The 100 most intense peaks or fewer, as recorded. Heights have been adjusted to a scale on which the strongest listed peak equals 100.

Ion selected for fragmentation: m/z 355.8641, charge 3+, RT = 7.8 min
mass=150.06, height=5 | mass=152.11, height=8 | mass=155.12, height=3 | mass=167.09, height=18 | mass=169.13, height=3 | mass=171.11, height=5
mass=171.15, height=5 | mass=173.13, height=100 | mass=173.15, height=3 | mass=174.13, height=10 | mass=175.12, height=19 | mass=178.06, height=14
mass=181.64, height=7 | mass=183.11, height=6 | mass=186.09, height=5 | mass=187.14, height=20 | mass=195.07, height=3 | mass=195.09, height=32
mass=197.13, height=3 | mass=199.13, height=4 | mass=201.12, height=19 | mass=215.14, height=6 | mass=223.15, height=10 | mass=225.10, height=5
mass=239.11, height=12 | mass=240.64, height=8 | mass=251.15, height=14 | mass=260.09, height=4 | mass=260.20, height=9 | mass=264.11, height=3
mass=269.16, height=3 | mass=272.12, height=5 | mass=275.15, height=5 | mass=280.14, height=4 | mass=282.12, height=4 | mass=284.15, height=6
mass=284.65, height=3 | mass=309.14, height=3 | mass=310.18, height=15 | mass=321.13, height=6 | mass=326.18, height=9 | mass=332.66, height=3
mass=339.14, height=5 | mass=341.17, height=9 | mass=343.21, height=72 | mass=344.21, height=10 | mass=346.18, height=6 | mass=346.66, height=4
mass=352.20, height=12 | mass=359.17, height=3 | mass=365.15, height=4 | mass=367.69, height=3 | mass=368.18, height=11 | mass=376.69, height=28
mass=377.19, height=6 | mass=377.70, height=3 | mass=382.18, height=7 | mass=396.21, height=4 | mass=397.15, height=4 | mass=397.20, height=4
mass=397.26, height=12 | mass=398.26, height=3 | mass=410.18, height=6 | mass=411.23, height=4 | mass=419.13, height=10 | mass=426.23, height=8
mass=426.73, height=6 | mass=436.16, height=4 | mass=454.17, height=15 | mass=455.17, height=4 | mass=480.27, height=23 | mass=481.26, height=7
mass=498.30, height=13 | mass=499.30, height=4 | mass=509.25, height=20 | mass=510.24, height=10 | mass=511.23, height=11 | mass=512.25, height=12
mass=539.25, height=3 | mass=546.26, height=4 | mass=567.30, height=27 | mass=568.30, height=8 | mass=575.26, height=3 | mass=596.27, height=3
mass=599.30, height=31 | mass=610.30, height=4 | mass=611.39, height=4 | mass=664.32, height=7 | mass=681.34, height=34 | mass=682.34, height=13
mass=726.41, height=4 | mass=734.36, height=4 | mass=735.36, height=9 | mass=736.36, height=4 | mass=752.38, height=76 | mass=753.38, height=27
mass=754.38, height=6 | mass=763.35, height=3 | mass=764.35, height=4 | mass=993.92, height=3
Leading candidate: LTVANSHPAR
Confidence: 0.99
Modified residues: none; Molecular formula: C45H76N16O14; Calculated monoisotopic mass: 1064.5727 Da; Intensity explained: 60%; Bond coverage: 7 of 9; Measured neutral mass: 1064.570 Da; Cleavage: one end was not made by the enzyme
Annotation: 171.11: int VA, 173.13: int TV-CO, 174.13: int TV-CO isotope, 175.12: y1, 183.11: int TV-H2O, 186.09: int AN, 187.14: a2, 197.13: b2-H2O, 201.12: int TV, 215.14: b2, 225.10: int SH, 240.64: y4++, 275.15: y5-H2O++, 284.15: y5++, 284.65: y5++ isotope, 321.13: int NSH-H2O, 326.18: y3-NH3, 332.66: y6-NH3++, 339.14: int NSH, 341.17: y6++, 343.21: y3, 344.21: y3 isotope, 367.69: y7-H2O++, 368.18: y7-NH3++, 376.69: y7++, 377.19: y7++ isotope, 377.70: y7++ 2nd isotope, 410.18: int ANSH, 426.23: y8++, 426.73: y8++ isotope, 480.27: y4, 567.30: y5, 568.30: y5 isotope, 664.32: y6-NH3, 681.34: y6, 682.34: y6 isotope, 734.36: y7-H2O, 735.36: y7-NH3, 736.36: y7-NH3 isotope, 752.38: y7, 753.38: y7 isotope, 754.38: y7 2nd isotope

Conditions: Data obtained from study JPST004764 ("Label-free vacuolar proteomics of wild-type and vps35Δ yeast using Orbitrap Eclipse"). The sample was taken from Saccharomyces cerevisiae. Protease used: trypsin. MS/MS on Orbitrap Eclipse, fragmentation by HCD.